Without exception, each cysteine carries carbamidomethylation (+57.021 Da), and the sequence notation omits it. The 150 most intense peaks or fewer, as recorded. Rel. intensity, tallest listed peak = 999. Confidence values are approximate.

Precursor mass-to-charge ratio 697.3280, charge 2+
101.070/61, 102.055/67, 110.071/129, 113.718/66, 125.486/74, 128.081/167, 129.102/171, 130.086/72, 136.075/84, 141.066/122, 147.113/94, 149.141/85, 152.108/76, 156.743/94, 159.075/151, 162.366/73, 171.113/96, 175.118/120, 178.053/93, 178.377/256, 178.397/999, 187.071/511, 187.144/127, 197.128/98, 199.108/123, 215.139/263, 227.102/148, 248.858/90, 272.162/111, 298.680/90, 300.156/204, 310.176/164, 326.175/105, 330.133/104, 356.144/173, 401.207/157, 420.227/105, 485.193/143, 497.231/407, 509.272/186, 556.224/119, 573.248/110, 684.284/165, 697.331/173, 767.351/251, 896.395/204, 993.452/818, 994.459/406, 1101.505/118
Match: GELTPEEEAQYK
Probability: 99%
Other contenders: -
Formula: C60H92N14O24; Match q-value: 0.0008; From protein: Calmodulin-like protein 5 (CALML5, Q9NZT1); Residues: 3-14; Protein's organism: Homo sapiens; Precursor neutral mass: 1392.641 Da; Stretches of unproven order: G1-E2, A9-Q10
Identified fragments: y8 993.452, b2 187.071, y8(2+) 497.231, y8 isotope 994.459, int LT 215.139, y6 767.351, y7 896.395, b3 300.156, y4 509.272, int PEE 356.144, prec(2+) 697.331, y1-18 129.102, int PEEEAQ 684.284, y2 310.176, b4 401.207, a2 159.075, int PE 227.102, int LT-28 187.144, int TP 199.108, int PEEEA 556.224, a3 272.162, y3-18 420.227, int EEA 330.133, int LT-18 197.128, int TP-28 171.113, y1 147.113, immonium Y 136.075, y1-17 130.086, immonium E 102.055, immonium Q 101.070

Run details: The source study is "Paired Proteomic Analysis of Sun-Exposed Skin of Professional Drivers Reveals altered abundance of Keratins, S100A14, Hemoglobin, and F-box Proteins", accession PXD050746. The sample was prepared from Homo sapiens. Experimental condition: material: facial skin (microdermabrasion sample). The digest was prepared with trypsin. Instrument = Orbitrap Fusion Lumos; fragmentation = HCD.